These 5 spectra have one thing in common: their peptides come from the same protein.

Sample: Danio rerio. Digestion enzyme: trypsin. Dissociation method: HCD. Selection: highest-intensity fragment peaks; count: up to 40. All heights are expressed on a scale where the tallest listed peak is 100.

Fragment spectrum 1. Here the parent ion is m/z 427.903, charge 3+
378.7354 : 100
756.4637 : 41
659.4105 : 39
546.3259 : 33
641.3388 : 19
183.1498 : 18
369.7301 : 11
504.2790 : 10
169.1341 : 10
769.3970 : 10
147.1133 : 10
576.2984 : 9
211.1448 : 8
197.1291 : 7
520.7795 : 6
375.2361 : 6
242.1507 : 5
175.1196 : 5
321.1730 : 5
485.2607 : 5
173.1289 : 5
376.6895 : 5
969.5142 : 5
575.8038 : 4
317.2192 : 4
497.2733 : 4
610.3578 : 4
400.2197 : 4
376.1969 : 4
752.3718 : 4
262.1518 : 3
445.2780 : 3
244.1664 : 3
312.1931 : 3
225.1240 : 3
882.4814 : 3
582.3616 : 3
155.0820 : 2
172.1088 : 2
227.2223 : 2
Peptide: IQASLQHEISR 0.99
Interpreted peaks: [(175.12, "y1"), (225.12, "b2-17"), (242.15, "b2"), (262.15, "y2"), (321.17, "y5^2"), (375.24, "y3"), (376.20, "y6-18^2"), (376.69, "y6-17^2"), (400.22, "b4"), (485.26, "y8^2"), (504.28, "y4"), (520.78, "y9^2"), (575.80, "y10-18^2"), (576.30, "y10-17^2"), (641.34, "y5"), (752.37, "y6-17"), (769.40, "y6"), (882.48, "y7"), (969.51, "y8")]

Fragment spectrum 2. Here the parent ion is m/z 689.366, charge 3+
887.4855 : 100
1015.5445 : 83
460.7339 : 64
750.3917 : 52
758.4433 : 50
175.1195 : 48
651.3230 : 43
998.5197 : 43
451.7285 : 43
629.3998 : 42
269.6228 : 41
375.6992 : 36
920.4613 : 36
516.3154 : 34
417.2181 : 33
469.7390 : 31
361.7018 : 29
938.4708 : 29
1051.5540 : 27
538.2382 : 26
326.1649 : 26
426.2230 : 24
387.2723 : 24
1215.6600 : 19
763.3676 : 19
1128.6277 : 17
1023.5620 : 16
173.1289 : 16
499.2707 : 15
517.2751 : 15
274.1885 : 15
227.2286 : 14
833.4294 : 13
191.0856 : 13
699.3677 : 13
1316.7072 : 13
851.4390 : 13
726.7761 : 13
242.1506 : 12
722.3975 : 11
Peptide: HREDLVTSLQEELELVR 0.99
Interpreted peaks: [(175.12, "y1"), (242.15, "internal-LQ"), (269.62, "b4^2"), (274.19, "y2"), (326.16, "b5^2"), (375.70, "b6^2"), (387.27, "y3"), (417.22, "b7-18^2"), (426.22, "b7^2"), (460.73, "b8-18^2"), (469.74, "b8^2"), (499.27, "y8-18^2"), (516.32, "y4"), (517.28, "b9-18^2"), (538.24, "b4"), (629.40, "y5"), (651.32, "b5"), (722.40, "a6"), (750.39, "b6"), (758.44, "y6"), (833.43, "b7-18"), (851.44, "b7"), (887.49, "y7"), (920.46, "b8-18"), (938.47, "b8"), (998.52, "y8-17"), (1015.54, "y8"), (1023.56, "a9"), (1051.55, "b9"), (1128.63, "y9"), (1215.66, "y10"), (1316.71, "y11")]

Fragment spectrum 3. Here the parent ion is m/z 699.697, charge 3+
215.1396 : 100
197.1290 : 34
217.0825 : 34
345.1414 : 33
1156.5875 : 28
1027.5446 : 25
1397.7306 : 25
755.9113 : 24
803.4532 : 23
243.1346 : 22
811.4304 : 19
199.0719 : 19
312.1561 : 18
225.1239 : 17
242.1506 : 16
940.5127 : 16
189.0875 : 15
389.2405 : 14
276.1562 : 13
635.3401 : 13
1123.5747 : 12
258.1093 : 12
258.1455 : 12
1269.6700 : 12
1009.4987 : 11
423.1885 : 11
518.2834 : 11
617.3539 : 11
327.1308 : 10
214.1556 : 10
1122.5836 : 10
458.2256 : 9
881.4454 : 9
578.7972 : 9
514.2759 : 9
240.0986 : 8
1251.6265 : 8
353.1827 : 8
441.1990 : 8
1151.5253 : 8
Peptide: ELSEQIGAIESHSVVELEK 0.99
Interpreted peaks: [(189.09, "internal-SE-28"), (199.07, "internal-SE-18"), (214.16, "internal-QI-28"), (215.14, "a2"), (217.08, "internal-SE"), (225.12, "b2-18"), (240.10, "internal-EQ-18"), (242.15, "internal-QI"), (243.13, "b2"), (258.11, "internal-EQ"), (258.15, "y2-18"), (276.16, "y2"), (312.16, "b3-18"), (327.13, "internal-SEQ-18"), (345.14, "internal-SEQ"), (389.24, "y3"), (441.20, "b4-18"), (458.23, "internal-LSEQ"), (514.28, "y9^2"), (518.28, "y4"), (578.80, "y10^2"), (617.35, "y5"), (635.34, "y11^2"), (755.91, "y14^2"), (803.45, "y7"), (811.43, "y15-17^2"), (940.51, "y8"), (1027.54, "y9"), (1156.59, "y10"), (1269.67, "y11"), (1397.73, "y13")]

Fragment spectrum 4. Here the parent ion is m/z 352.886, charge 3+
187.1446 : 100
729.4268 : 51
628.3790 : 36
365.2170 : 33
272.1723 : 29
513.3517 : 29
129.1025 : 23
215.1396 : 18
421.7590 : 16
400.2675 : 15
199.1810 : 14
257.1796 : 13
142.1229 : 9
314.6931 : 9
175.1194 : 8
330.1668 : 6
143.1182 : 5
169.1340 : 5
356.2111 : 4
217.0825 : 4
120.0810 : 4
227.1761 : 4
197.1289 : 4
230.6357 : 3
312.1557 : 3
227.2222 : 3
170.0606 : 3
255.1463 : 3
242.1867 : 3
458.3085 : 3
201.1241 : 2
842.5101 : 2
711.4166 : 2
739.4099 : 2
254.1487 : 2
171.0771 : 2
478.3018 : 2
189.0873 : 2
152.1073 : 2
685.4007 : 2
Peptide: TLITDLKPR 0.99
Interpreted peaks: [(175.12, "y1"), (187.14, "a2"), (189.09, "internal-TD-28"), (197.13, "b2-18"), (199.18, "internal-LI-28"), (215.14, "b2"), (217.08, "internal-TD"), (227.18, "internal-LI"), (242.19, "internal-LK"), (255.15, "y2-17"), (257.18, "y4^2"), (272.17, "y2"), (312.16, "internal-ITD-18"), (314.69, "y5^2"), (330.17, "internal-ITD"), (356.21, "y6-18^2"), (365.22, "y6^2"), (400.27, "y3"), (421.76, "y7^2"), (478.30, "y8^2"), (513.35, "y4"), (628.38, "y5"), (711.42, "y6-18"), (729.43, "y6"), (842.51, "y7")]

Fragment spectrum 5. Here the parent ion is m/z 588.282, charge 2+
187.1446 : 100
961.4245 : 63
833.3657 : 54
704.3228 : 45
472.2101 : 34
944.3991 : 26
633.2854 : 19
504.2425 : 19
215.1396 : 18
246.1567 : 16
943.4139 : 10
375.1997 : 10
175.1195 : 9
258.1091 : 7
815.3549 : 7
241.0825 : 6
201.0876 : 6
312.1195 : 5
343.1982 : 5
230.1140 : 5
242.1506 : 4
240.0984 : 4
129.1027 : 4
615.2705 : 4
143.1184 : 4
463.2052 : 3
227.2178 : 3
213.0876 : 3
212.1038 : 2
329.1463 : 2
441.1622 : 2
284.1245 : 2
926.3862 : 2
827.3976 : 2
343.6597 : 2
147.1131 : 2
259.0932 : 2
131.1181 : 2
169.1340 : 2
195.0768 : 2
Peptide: TLQEAEEEAR 0.99
Interpreted peaks: [(175.12, "y1"), (187.14, "a2"), (201.09, "internal-EA"), (215.14, "b2"), (230.11, "internal-QE-28"), (240.10, "internal-QE-18"), (241.08, "internal-EE-18"), (242.15, "internal-LQ"), (246.16, "y2"), (258.11, "internal-QE"), (259.09, "internal-EE"), (329.15, "internal-QEA"), (343.20, "b3"), (343.66, "y6-18^2"), (375.20, "y3"), (472.21, "y8-18^2"), (504.24, "y4"), (615.27, "y5-18"), (633.29, "y5"), (704.32, "y6"), (815.35, "y7-18"), (833.37, "y7"), (943.41, "y8-18"), (944.40, "y8-17"), (961.42, "y8")]

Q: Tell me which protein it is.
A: Unconventional myosin-Va isoform X2 (myo5ab, A0A8M3API9).